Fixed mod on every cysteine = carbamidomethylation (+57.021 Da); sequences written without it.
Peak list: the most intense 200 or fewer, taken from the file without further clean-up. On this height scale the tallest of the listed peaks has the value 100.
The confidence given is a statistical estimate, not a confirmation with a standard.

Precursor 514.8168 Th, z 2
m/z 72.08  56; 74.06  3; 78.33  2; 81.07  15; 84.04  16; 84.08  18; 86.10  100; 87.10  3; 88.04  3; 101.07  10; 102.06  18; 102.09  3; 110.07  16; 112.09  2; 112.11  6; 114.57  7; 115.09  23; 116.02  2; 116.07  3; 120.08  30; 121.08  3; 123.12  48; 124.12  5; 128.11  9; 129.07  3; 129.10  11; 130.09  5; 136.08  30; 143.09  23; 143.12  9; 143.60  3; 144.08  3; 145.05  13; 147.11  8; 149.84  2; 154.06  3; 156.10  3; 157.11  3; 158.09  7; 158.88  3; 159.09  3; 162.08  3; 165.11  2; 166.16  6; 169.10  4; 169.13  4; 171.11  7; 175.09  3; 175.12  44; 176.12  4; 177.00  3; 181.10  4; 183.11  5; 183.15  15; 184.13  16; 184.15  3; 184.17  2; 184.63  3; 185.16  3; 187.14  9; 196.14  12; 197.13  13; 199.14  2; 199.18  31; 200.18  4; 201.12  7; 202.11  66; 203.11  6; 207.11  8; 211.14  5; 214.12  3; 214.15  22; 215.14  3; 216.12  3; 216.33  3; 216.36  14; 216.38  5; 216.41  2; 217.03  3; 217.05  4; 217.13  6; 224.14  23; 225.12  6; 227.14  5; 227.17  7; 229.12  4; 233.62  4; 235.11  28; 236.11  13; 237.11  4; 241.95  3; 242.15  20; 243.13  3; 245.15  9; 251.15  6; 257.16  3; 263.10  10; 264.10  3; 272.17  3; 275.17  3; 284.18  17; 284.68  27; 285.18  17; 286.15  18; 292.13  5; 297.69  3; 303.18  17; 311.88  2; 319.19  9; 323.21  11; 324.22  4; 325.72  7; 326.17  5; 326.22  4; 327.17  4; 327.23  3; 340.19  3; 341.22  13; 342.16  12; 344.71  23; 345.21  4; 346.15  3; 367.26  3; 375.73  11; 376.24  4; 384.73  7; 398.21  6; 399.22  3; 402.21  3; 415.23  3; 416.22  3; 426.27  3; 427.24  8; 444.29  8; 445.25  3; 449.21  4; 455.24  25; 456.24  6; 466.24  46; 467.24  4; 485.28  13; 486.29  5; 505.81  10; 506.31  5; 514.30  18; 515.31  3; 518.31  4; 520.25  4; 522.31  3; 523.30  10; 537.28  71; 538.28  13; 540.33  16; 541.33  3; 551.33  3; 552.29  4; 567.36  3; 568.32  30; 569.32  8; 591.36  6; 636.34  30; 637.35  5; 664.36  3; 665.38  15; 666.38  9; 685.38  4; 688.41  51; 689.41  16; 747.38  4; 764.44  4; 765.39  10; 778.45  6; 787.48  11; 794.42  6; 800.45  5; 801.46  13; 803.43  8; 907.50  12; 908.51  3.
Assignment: QLVPFGLVR
Confidence in the match: 99%
Theoretical neutral mass: 1027.6179 Da
Precursor error: +1.2 ppm
Intensity explained: 29%
Backbone bonds with an ion: 5 of 8
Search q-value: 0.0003
Source protein: NADPH:adrenodoxin oxidoreductase, mitochondrial (Fdxr, Q61578)
Location: 74-82
Protein's organism: Mus musculus
Neutral mass: 1027.619 Da
Labelled peaks:
mz,ion
72.08,imm(V)
84.04,imm(Q-NH3)
86.10,imm(L/I)
87.10,imm(L/I) isotope
101.07,a1
112.09,imm(R-NH3)
120.08,imm(F)
121.08,imm(F) isotope
157.11,y1-H2O
158.09,y1-NH3
175.12,y1
176.12,y1 isotope
214.15,a2
224.14,b2-H2O
225.12,b2-NH3
242.15,b2
257.16,y2-NH3
323.21,b3-H2O
324.22,b3-H2O isotope
341.22,b3
344.71,y6^2+
345.21,y6^2+ isotope
415.23,int. PFGL
444.29,y4
505.81,precursor-H2O^2+
506.31,precursor-H2O^2+ isotope
514.30,int. PFGLV
591.36,y5
688.41,y6
689.41,y6 isotope
787.48,y7
Further peaks fit a co-eluting peptide: LGFHLPLEVAYQR/3 at m/z 514.95, with b2 171.11, y2 303.18, b4 455.24, y3 466.24, y4 537.28, b5 568.32, y5 636.34, b6 665.38, y6 765.39, b7 778.45, b8 907.50

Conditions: The sample derives from Mus musculus. Conditions of this sample: strain: C57BL/6; material: jejunum enterocytes. Proteins were subjected to digestion with trypsin. How were the ions fragmented? By HCD.